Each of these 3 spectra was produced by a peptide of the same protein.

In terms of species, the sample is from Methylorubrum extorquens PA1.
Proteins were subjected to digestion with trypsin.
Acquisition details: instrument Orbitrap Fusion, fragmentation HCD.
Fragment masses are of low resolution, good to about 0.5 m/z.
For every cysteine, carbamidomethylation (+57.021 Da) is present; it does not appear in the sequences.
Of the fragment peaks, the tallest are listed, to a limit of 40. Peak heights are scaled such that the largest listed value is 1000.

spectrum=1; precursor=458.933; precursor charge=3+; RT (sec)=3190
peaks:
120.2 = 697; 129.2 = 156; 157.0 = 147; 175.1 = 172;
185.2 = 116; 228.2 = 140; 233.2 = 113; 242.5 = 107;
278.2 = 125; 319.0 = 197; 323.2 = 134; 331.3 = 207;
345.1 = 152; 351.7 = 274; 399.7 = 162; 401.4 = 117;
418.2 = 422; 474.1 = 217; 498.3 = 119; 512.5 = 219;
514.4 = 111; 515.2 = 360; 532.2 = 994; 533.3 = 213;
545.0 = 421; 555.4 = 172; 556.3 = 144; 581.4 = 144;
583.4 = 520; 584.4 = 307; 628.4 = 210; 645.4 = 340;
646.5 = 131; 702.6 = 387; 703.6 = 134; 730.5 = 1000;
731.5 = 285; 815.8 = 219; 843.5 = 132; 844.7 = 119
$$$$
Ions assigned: imm. F = 120.2, y1 = 175.1, y6^2 = 323.2, y3 = 331.3, y4 = 418.2, b4 = 512.5, y5 = 532.2, y5 isotope = 533.3, a5 = 555.4, b5 = 583.4, y6 = 645.4, y6 isotope = 646.5, b6 = 730.5, b6 isotope = 731.5, b7 = 843.5
First choice: LRELAFLNSGVR [99%]

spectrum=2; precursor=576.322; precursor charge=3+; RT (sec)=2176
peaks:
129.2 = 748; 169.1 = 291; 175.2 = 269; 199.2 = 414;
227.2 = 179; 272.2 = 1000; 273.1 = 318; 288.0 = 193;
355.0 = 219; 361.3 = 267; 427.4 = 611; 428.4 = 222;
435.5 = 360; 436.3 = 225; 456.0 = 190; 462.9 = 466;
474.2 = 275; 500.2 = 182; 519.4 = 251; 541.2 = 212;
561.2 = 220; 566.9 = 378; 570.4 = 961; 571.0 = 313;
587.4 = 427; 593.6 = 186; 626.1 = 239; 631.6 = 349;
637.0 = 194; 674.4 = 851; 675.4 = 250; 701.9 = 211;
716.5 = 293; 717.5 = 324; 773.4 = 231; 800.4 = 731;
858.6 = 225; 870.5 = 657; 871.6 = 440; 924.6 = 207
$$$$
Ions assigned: y1 = 175.2, y3 = 361.3, y8^2 = 435.5, y4 = 474.2, y9^2 = 500.2, prec-H2O^3 = 570.4, y6 = 674.4, y6 isotope = 675.4, y13^2 = 701.9, y7 = 773.4, y15^2 = 800.4, y8 = 870.5, y8 isotope = 871.6
First choice: KPVDGMTKPVTVLGER [99%]

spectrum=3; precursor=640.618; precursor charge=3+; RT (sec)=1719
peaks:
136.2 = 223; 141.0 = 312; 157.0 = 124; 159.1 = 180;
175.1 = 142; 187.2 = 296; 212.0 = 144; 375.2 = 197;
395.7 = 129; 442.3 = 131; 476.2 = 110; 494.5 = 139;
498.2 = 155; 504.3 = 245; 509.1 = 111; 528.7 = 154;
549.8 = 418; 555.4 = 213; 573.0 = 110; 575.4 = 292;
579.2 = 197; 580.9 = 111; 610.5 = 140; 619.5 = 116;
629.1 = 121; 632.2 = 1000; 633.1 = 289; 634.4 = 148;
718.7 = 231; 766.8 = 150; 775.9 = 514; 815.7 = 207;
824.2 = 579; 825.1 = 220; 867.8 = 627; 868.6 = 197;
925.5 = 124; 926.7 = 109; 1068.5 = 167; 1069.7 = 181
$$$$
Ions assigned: imm. Y = 136.2, a2 = 159.1, y1 = 175.1, b2 = 187.2, y3 = 375.2, y4 = 504.3, y15^3 = 549.8, y5 = 575.4, y6 = 632.2, y6 isotope = 633.1, y13^2 = 718.7, y15^2 = 824.2, y16^2 = 867.8, y10 = 1068.5
First choice: ADSPNTEHADSYGAESIR [99%]

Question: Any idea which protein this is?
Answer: DNA gyrase subunit B (gyrB, A0A2N9ARK0).

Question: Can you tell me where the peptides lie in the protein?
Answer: ADSPNTEHADSYGAESIR (2-19), LRELAFLNSGVR (199-210), KPVDGMTKPVTVLGER (244-259).

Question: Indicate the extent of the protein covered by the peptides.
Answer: 46 out of 815 residues (6%).